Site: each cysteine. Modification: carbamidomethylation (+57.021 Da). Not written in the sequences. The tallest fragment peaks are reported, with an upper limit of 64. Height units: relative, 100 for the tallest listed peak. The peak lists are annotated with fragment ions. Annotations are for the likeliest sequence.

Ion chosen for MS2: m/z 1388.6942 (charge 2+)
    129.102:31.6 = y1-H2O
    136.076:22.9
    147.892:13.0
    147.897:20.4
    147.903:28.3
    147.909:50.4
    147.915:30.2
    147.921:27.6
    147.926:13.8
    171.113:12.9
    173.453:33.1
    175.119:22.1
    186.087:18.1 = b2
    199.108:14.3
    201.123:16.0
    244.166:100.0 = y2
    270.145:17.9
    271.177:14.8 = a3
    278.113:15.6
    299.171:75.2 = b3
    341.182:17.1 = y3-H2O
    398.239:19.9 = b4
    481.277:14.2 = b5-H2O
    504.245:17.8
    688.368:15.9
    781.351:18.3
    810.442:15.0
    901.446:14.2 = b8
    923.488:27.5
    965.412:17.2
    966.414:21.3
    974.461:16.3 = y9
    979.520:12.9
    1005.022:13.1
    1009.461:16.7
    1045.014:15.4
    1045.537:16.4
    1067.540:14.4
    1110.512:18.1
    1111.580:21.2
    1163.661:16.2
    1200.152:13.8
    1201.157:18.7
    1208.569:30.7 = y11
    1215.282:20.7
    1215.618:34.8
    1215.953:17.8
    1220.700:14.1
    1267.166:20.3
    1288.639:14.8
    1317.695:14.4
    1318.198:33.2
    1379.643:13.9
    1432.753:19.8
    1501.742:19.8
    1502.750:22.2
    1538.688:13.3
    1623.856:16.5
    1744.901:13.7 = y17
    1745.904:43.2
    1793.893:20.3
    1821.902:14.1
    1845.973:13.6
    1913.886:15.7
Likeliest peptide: NALVTECLMPGVVALPHGAWSDVDPK 90%
Formula: C123H194N32O37S2 | Monoisotopic mass: 2775.3724 Da | Matched intensity: 26% | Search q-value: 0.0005 | Source protein: Molybdopterin oxidoreductase, chain A (SMUL_0274, A0AA86AIZ4) | Residues: 805-830 | Organism: Sulfurospirillum multivorans | Measured neutral mass: 2775.374 Da

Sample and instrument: The study's record names Sulfurospirillum multivorans and Sulfurospirillum cavolei NBRC 109482. The sample: material: cells; extract: crude extract, short SDS gel cleanup. The protease here was trypsin. Mass spectrometer Orbitrap Fusion, fragmentation HCD.